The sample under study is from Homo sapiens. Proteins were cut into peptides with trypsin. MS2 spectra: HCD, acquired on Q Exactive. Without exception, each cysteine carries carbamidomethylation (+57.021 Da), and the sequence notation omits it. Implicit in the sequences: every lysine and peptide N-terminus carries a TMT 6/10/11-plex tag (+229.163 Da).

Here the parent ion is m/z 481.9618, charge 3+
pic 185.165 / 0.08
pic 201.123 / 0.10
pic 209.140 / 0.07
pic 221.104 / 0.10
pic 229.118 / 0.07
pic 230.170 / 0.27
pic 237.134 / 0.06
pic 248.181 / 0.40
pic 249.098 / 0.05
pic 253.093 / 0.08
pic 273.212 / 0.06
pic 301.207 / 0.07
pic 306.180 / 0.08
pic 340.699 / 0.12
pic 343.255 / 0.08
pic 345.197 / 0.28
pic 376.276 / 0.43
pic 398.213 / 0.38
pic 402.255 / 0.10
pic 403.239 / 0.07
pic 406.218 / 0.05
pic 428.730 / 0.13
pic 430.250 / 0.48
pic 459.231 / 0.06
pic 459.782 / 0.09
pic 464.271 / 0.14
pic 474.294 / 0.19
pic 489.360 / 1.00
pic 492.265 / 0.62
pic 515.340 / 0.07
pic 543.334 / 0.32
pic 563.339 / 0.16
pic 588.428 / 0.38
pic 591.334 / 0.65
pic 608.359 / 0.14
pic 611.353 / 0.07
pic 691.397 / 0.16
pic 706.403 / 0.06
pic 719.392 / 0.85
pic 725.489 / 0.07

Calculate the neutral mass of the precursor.
1442.864 Da, i.e. (m/z − 1.00728) × 3.

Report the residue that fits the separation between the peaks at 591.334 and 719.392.
Between the peaks lies a gap of 128.058, matching glutamine (Q), for which the residue mass is 128.059.

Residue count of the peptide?
A total of 8 residues.

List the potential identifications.
DFVQHVLK (prob. 99%)

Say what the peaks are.
int HV-28 209.140, intact tag 230.170, int HV 237.134, b1 345.197, y1 376.276, b5^2+ 428.730, a2 464.271, y2 489.360, b2 492.265, a3 563.339, y3 588.428, b3 591.334, a4 691.397, b4 719.392, y4 725.489

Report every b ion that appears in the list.
b1, b2, b3, b4 and b5.

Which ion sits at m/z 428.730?
That's b5^2+ at m/z 428.730, in other words the first 5 residues (DFVQH), charge 2+.

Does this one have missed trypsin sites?
No, none.